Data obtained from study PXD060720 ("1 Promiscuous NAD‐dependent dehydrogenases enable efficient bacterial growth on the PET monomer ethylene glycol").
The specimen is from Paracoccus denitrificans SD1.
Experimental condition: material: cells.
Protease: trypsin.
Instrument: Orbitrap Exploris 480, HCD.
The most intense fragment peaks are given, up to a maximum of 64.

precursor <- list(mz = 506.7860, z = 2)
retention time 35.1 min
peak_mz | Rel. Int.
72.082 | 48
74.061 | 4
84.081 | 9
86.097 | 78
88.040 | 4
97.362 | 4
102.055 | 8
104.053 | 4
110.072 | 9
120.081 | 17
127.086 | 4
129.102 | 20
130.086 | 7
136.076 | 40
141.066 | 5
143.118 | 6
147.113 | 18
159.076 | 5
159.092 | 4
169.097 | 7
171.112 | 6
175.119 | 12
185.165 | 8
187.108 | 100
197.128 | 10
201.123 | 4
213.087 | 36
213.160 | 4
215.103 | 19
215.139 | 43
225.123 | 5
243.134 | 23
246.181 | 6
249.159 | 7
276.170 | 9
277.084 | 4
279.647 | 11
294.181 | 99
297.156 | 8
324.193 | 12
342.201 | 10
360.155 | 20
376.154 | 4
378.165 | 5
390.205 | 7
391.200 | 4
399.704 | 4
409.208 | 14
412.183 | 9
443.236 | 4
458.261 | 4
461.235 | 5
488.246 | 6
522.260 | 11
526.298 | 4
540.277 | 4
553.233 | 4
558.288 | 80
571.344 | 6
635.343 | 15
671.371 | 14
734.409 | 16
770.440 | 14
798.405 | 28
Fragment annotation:
  147.113 y1 +K
  461.235 y5
  558.288 y6 +P
  279.647 y6^2
  671.371 y7 +I
  770.440 y8 +V
  243.134 b2 +EI
  342.201 b3 +V
  129.102 y1-H2O
  130.086 y1-NH3
  540.277 y6-H2O
  225.123 b2-H2O
  324.193 b3-H2O
  102.055 a1
  215.139 a2
  297.156 PAGA internal
  412.183 PAGAD internal
  72.082 V immonium
  84.081 K-NH3 immonium
  86.097 L/I immonium
  88.040 D immonium
Proposed sequence: EIVIPAGADK
Confidence: 0.99
Competing matches: nothing close
Formula: C45H77N11O15
Calculated monoisotopic mass: 1011.5601 Da
Bond coverage: 5 of 9
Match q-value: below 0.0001
Species: Paracoccus denitrificans
Order taken from the database: E1-I2, A6-D9
Probably co-isolated: DVYLM(+15.99)EVK, charge 2, m/z 506.75; its peaks: b2 215.103, y2 246.181, b3 378.165, y4 522.260, y5 635.343, y6 798.405